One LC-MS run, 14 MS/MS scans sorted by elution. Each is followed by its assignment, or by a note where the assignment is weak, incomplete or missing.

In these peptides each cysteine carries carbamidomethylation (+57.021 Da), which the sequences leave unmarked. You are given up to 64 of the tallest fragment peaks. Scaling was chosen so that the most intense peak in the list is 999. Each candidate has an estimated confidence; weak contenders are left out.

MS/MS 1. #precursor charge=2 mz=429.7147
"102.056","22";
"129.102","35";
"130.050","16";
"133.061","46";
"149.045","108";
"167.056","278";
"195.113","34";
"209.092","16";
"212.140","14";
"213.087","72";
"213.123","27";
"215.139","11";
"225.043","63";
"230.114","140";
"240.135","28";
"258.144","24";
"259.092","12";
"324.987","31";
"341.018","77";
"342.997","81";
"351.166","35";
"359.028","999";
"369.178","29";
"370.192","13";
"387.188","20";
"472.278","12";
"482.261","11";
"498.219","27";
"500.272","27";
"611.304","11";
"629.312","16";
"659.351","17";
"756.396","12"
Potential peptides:
  KEEIEPN (0.99)
Explained peaks:
ion	m/z
y2	230.114
y2-NH3	213.087
y1	133.061
b3-H2O	369.178
b2-H2O	240.135
b4	500.272
b2	258.144
imm E	102.056
b3	387.188
b5	629.312
a4	472.278
b5-H2O	611.304
b4-H2O	482.261

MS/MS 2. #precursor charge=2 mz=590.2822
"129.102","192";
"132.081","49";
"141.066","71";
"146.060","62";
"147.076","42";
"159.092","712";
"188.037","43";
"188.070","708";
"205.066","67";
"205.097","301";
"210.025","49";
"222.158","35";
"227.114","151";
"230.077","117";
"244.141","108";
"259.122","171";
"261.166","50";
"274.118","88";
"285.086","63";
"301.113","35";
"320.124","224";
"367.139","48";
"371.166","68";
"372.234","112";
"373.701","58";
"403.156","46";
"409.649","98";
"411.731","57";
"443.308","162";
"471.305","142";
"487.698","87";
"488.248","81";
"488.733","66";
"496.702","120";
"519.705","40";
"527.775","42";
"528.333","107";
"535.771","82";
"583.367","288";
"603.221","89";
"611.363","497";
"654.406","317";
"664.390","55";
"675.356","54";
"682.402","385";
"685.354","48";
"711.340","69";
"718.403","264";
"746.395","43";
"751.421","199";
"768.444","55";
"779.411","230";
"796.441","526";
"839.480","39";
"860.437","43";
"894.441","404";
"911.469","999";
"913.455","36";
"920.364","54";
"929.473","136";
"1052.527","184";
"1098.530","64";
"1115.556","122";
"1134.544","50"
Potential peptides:
  SRKVGM[+15.9949]ANDW (0.99)
Explained peaks:
ion	m/z
b9-CH4SO	911.469
imm W	159.092
b8-CH4SO	796.441
b6-CH4SO	611.363
b7-CH4SO	682.402
y1	205.097
a7	718.403
y2	320.124
a4	443.308
b2-NH3	227.114
b4	471.305
b3	372.234
b2	244.141
b7++	373.701
b6	675.356
b7	746.395
b8	860.437
int AND	301.113

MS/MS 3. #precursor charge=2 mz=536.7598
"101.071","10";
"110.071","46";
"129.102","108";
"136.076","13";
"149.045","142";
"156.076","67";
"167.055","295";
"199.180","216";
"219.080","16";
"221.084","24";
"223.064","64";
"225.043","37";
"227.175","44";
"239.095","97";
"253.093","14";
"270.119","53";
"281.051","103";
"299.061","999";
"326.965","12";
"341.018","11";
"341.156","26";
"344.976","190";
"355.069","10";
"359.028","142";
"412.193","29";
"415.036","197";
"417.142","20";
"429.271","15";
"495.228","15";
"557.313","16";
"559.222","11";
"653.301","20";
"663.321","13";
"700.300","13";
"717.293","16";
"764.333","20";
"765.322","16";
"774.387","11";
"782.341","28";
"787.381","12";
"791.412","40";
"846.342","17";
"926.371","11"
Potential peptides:
  LIESAM[+15.9949]AANH (0.98)
Explained peaks:
ion	m/z
a2	199.180
y1	156.076
y2	270.119
imm H	110.071
b2	227.175
y4	412.193
y8-CH4SO	782.341
y3	341.156
y7-CH4SO	653.301
y8	846.342
y7	717.293
y5-CH4SO	495.228
y2-NH3	253.093

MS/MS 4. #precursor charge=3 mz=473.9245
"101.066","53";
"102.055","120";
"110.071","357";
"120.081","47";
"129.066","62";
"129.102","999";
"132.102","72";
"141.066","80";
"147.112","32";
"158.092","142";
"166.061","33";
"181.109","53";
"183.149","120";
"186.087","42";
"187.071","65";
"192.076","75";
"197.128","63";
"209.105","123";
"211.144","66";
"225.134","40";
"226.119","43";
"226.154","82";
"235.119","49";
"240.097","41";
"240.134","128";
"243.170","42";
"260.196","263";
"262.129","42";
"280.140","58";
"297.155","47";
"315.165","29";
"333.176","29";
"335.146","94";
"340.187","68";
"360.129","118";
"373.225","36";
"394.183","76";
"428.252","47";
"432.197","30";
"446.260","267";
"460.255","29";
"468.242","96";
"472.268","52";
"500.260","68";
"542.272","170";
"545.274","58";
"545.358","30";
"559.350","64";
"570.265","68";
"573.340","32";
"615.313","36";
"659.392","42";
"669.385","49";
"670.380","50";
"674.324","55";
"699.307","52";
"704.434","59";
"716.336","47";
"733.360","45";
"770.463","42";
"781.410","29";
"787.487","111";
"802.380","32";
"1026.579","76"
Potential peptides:
  NAAHPIEQIGEKL (0.99)
Explained peaks:
ion	m/z
imm H	110.071
y4	446.260
y2	260.196
a2	158.092
imm E	102.055
int PIEQ	468.242
b4	394.183
y9	1026.579
y1	132.102
int PIE	340.187
int AAH	280.140
y6-NH3	670.380
y6-H2O	669.385
int GEK-H2O	297.155
b7-NH3	716.336
y4-H2O	428.252
b7	733.360
y2-NH3	243.170
b2	186.087
b3-NH3	240.097
int GEK	315.165

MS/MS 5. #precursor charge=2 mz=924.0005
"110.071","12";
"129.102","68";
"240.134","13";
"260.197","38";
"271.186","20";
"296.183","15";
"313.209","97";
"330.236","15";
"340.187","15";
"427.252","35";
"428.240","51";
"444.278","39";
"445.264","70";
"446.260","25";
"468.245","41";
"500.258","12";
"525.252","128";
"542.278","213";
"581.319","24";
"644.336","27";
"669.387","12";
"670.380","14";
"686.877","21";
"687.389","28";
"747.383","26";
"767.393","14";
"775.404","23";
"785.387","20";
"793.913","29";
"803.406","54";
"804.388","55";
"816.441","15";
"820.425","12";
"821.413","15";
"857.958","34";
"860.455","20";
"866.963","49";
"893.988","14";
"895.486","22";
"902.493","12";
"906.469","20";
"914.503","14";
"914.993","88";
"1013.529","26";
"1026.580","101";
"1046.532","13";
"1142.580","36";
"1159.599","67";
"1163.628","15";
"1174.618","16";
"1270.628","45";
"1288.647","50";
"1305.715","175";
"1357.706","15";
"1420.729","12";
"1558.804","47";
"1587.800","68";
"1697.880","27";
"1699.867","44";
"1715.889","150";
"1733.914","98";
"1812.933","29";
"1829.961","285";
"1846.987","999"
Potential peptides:
  RRNN[+0.9840]AAHPIEQIGEKL (0.98)
Explained peaks:
ion	m/z
prec	1846.987
b4	542.278
y12	1305.715
b15	1715.889
b4-NH3	525.252
y9	1026.580
b2	313.209
prec-H2O++	914.993
b14	1587.800
b7-NH3	804.388
b7-H2O	803.406
b11	1288.647
b11-H2O	1270.628
int PIEQ	468.245
y2	260.197
b10-H2O	1142.580
b3	427.252
b15-H2O	1697.880
b9-H2O	1013.529
y4	446.260
y7	816.441
b2-NH3	296.183
b7	821.413
int PIE	340.187
y6-NH3	670.380
y13	1420.729
imm H	110.071
y6-H2O	669.387

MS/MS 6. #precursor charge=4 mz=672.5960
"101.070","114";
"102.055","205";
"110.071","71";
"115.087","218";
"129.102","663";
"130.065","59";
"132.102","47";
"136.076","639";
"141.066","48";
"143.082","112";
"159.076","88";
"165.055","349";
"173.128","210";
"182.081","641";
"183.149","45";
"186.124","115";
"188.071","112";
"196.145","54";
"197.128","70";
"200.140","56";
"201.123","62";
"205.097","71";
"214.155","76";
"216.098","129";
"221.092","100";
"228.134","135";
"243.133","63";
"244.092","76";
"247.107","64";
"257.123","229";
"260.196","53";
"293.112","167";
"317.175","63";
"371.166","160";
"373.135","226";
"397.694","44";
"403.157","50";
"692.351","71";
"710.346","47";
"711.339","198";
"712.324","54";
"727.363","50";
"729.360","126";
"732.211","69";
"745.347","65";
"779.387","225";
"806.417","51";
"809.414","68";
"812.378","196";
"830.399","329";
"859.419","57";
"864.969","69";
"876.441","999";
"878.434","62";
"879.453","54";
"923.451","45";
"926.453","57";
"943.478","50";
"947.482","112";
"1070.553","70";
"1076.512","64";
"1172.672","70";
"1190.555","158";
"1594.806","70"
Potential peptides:
  QITRDDTIAGQLGKNEAPSSRTSEL (0.90)
Explained peaks:
ion	m/z
y8	876.441
b7	830.399
int AGQ	257.123
y7	779.387
imm E	102.055
b6-H2O	711.339
b7-H2O	812.378
y11	1190.555
b6	729.360
a1	101.070
y9	947.482
a2	214.155
y6	692.351
b15-NH3	1594.806
y10	1076.512
y2-H2O	243.133
b8-NH3	926.453
y8-NH3	859.419
b6-NH3	712.324
b15++	806.417
b8	943.478
y1	132.102

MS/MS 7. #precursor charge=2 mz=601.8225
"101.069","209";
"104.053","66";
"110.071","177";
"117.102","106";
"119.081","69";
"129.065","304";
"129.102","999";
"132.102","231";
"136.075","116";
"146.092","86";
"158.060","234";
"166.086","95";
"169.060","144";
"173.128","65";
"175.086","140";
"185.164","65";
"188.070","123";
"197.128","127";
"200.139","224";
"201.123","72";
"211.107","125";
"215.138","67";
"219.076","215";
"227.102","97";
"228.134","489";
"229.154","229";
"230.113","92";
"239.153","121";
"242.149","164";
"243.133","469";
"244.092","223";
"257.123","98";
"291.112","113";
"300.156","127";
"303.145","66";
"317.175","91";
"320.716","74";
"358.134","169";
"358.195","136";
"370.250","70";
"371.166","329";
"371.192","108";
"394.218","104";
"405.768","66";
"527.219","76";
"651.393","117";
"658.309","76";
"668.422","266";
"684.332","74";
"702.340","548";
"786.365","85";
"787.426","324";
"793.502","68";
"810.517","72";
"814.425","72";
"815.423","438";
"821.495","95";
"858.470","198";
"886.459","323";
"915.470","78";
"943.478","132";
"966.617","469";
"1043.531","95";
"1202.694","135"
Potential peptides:
  ITRDDTIAGQL (0.99)
Explained peaks:
ion	m/z
b6	702.340
y2-NH3	243.133
b7	815.423
a7	787.426
b8	886.459
y1	132.102
imm Q	101.069
a8	858.470
y2-H2O	242.149
b9	943.478
y3-NH3	300.156
b2-H2O	197.128
y4-NH3	371.192
int AGQ	257.123
b6-H2O	684.332
b2	215.138

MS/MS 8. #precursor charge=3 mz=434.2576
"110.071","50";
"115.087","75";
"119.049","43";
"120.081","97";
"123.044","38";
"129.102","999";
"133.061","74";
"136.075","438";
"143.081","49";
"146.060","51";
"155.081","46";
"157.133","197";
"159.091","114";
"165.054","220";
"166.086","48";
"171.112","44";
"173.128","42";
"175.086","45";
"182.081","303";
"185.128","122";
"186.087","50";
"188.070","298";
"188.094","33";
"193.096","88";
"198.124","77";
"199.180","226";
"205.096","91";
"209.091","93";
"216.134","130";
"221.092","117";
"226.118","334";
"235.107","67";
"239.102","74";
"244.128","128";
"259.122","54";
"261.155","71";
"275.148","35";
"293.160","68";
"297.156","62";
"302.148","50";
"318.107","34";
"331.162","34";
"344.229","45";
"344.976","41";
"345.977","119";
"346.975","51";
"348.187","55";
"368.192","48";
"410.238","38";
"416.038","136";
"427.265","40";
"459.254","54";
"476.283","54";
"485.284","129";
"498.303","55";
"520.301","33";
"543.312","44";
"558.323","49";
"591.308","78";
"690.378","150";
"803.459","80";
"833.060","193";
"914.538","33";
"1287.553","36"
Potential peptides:
  IAANKIVDKSKN (0.99)
Explained peaks:
ion	m/z
a2	157.133
y6	690.378
y2-NH3	244.128
b2	185.128
y7	803.459
y5	591.308
y1	133.061
y2	261.155
b5	498.303
y3	348.187
y4-NH3	459.254
y4	476.283
y3-NH3++	166.086
y3-NH3	331.162
y8-NH3	914.538

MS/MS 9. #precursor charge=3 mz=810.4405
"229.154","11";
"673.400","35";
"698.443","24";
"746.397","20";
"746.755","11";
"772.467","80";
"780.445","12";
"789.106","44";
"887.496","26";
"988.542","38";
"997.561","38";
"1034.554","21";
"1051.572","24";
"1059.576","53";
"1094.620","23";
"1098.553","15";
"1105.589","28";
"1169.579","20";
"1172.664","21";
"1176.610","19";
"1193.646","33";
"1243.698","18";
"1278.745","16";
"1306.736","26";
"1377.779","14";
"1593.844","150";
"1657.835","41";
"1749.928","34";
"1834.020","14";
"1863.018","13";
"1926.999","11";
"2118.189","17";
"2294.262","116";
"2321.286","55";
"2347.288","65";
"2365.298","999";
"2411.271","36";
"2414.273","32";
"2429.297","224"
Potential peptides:
  SGGIRRVAGM[+15.9949]NAALATDVGIVRTQ (0.90)
Explained peaks:
ion	m/z
prec	2429.297
b17-CH4SO	1593.844
y7	772.467
y10	1059.576
prec-CH4SO+++	789.106
b17	1657.835
y9	988.542
y6	673.400
b19-CH4SO	1749.928
b13-CH4SO	1193.646
b14-CH4SO	1306.736
y8	887.496
b11-CH4SO	1051.572
y11	1172.664
b12-NH3	1169.579
y12	1243.698
b22-CH4SO	2118.189
b11-NH3	1098.553
b15-CH4SO	1377.779
b20-CH4SO	1863.018
b8-NH3	780.445
b20	1926.999

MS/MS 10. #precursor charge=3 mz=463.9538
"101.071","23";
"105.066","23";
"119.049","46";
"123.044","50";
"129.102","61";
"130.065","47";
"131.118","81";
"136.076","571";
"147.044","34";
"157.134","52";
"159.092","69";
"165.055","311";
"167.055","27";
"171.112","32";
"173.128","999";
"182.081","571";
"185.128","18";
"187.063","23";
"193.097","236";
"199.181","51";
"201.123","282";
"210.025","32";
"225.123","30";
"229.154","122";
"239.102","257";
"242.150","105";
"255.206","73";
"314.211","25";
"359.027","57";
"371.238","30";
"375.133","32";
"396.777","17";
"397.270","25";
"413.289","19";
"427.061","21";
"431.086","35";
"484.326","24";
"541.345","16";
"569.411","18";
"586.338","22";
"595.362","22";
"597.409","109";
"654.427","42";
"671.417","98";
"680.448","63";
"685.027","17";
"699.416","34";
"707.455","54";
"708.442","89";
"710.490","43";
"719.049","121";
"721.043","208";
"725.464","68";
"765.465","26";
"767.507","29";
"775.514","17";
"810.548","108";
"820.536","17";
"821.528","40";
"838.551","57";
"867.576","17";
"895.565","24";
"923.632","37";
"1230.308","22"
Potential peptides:
  SIIQGKKVAIIGY (0.65)
  another sequence or form (0.35)
Explained peaks:
ion	m/z
a2	173.128
imm Y	136.076
y1	182.081
b2	201.123
y2	239.102
int IQ	242.150
int AI-CO	157.134
int VA	171.112
imm Q	101.071
y11++	595.362
int GKKV	413.289
int AI	185.128

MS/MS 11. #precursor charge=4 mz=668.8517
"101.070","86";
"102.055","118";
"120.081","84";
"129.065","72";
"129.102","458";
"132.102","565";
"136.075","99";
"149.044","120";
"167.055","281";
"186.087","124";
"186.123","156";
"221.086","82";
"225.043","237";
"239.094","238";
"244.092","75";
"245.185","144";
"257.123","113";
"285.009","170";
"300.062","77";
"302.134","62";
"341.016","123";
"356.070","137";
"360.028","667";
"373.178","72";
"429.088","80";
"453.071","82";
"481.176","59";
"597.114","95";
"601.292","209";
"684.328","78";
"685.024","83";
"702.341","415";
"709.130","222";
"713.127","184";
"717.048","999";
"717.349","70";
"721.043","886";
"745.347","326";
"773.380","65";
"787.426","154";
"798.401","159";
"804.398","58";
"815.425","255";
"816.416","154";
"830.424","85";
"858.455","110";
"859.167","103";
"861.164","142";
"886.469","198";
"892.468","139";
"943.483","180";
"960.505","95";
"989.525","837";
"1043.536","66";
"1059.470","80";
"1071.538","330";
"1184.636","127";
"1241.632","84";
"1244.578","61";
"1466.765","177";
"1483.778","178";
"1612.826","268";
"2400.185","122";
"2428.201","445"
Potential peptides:
  ITRDDTIAGQLGKNEAPSSRTSELL (0.99)
Explained peaks:
ion	m/z
y9	989.525
y1	132.102
b23	2428.201
b6	702.341
b10	1071.538
b15	1612.826
b7	815.425
b5	601.292
b8	886.469
b9	943.483
b14	1483.778
b14-NH3	1466.765
b7-NH3	798.401
b3++	186.123
y7-H2O	787.426
y2	245.185
y8	892.468
int GQ	186.087
imm E	102.055
int AGQ	257.123
imm Q	101.070
b6-H2O	684.328
int NE	244.092
int AG	129.065
y10-NH3	1043.536

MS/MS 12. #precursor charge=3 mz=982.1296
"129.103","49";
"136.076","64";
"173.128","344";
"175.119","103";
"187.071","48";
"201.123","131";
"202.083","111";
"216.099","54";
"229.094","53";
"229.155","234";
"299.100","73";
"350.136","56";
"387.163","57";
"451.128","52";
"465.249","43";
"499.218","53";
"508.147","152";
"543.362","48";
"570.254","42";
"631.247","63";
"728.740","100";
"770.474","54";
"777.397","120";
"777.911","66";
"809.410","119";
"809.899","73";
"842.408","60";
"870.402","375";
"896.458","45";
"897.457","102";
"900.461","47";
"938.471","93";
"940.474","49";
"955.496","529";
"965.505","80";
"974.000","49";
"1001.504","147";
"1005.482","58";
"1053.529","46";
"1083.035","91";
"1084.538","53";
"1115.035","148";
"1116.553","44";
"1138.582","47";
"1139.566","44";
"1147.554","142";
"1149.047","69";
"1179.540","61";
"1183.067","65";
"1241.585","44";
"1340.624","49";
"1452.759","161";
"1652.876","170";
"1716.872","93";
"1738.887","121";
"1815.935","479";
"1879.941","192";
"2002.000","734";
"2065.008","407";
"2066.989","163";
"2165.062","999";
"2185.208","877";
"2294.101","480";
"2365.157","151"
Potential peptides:
  SISNNAEYGEYVTGPEVINAESRAAM[+15.9949]R (0.85)
  another sequence or form (0.15)
Explained peaks:
ion	m/z
y20-CH4SO	2165.062
y19-CH4SO	2002.000
y21-CH4SO	2294.101
y17-CH4SO	1815.935
a2	173.128
y17	1879.941
y16-CH4SO	1652.876
y14-CH4SO	1452.759
y22-CH4SO	2365.157
y20++	1115.035
b2	201.123
y15++	809.410
y1	175.119
y16	1716.872
y20-CH4SO++	1083.035
imm Y	136.076
b5-NH3	499.218
y17++	940.474
y10-H2O	1116.553
b6-NH3	570.254

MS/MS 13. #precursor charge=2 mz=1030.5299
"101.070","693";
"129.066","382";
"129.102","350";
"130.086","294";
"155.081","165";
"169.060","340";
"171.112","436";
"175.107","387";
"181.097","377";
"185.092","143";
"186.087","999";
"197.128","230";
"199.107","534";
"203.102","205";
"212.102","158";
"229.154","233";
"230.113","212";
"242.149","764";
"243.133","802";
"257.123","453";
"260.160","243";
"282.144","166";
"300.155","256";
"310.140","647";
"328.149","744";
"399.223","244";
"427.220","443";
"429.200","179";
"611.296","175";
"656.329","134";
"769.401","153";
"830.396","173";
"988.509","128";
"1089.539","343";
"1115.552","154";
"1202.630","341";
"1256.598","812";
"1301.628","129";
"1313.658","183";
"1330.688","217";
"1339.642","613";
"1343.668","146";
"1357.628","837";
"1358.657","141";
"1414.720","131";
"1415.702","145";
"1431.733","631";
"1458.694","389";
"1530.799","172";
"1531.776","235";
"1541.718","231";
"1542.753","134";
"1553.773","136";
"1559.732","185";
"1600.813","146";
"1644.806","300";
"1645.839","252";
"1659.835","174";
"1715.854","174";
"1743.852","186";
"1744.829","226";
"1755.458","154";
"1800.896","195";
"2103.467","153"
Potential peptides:
  TTPTEVTQITRDDTIAGQL (0.99)
Explained peaks:
ion	m/z
y2-NH3	243.133
y2-H2O	242.149
int PTE	328.149
imm Q	101.070
int PTE-H2O	310.140
y13	1431.733
int AGQ	257.123
b13	1458.694
a2	175.107
y10	1089.539
y11	1202.630
b3	300.155
y2	260.160
b14-H2O	1541.718
y12	1330.688
b2	203.102
b17	1800.896
b16	1743.852
b14	1559.732
y12-NH3	1313.658
b6-H2O	611.296
y15	1659.835
y14	1530.799
b3-H2O	282.144
b12	1343.668
b2-H2O	185.092
b14-NH3	1542.753
y13-NH3	1414.720
y9	988.509

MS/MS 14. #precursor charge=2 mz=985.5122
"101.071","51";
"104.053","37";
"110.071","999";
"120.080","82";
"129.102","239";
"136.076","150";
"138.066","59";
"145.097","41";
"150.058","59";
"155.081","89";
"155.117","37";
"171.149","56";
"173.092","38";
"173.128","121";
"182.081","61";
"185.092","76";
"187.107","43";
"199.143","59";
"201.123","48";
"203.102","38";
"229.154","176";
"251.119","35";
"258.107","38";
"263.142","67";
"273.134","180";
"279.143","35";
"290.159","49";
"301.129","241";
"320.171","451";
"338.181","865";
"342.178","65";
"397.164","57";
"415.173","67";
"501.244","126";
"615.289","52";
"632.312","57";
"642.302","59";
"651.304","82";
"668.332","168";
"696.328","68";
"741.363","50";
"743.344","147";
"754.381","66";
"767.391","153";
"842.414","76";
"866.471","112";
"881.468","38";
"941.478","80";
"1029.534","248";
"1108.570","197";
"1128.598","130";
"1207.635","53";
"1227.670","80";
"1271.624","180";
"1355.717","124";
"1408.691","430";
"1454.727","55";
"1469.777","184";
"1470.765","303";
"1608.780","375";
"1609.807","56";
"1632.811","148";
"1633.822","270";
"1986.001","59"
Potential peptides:
  SIHYNQVVPRADLDVIM (0.99)
Explained peaks:
ion	m/z
imm H	110.071
b3	338.181
b3-H2O	320.171
y9	1029.534
int HY	301.129
y13	1469.777
int HY-CO	273.134
int PRADLD	668.332
imm Y	136.076
b6	743.344
y10	1128.598
b4	501.244
y12	1355.717
a2	173.128
b8	941.478
y11	1227.670
b7	842.414
int HYN	415.173
y2	263.142
int NQV	342.178
y1	150.058
int VV	199.143
int VV-CO	171.149
b5	615.289
imm Q	101.071
b2	201.123
imm M	104.053

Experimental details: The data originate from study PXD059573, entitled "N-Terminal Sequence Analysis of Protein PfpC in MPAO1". Source organism: Pseudomonas aeruginosa PAO1. Recorded for this sample: strain: MPAO1; extract: in-gel protease digest. The proteins were cleaved with chymotrypsin. Note that the instrument was Q Exactive HF.